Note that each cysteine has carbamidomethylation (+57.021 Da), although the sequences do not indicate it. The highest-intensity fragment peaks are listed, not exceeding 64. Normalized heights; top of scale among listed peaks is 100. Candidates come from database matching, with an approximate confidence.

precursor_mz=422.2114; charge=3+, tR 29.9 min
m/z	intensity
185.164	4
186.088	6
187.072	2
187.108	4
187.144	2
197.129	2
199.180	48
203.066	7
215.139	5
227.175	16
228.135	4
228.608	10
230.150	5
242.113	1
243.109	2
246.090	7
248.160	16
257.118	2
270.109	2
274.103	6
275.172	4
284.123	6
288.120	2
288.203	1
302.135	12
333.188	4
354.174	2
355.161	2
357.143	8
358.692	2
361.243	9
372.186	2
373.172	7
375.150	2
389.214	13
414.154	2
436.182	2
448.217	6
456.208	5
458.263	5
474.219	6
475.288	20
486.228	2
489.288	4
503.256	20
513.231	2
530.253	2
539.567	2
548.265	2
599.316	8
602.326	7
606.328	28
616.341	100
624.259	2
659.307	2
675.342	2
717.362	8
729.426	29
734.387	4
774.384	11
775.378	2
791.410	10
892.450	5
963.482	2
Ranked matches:
  VSDATGQMNLTK (confidence 99%)
Elemental formula: C51H89N15O20S
Calculated monoisotopic mass: 1263.6129 Da
Precursor error: -0.4 ppm
Backbone bonds with an ion: 9 of 11
Order not shown by the fragments: V1-S2, T11-K12
Assigned peaks: b_2 187.108, y_2-H2O 230.150, y_2 248.160, internal DAT-H2O 270.109, internal SDA 274.103, b_3-H2O 284.123, internal DAT 288.120, b_3 302.135, b_4-H2O 355.161, y_6-H2O^2 358.692, y_3 361.243, b_4 373.172, internal SDAT 375.150, b_5-H2O 456.208, y_4-NH3 458.263, b_5 474.219, y_4 475.288, b_6-H2O 513.231, y_5 606.328, b_7 659.307, y_6-NH3 717.362, y_6 734.387, y_7-NH3 774.384, y_7 791.410, y_8 892.450

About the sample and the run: The sample analysed here came from Homo sapiens. Conditions of this sample: material: exosomes (extracellular vesicles) from AML blasts; clinical group: acute myeloid leukemia; method: LC-MS/MS, Q Exactive. Digestion of the proteins employed trypsin. Method used for fragmentation: HCD.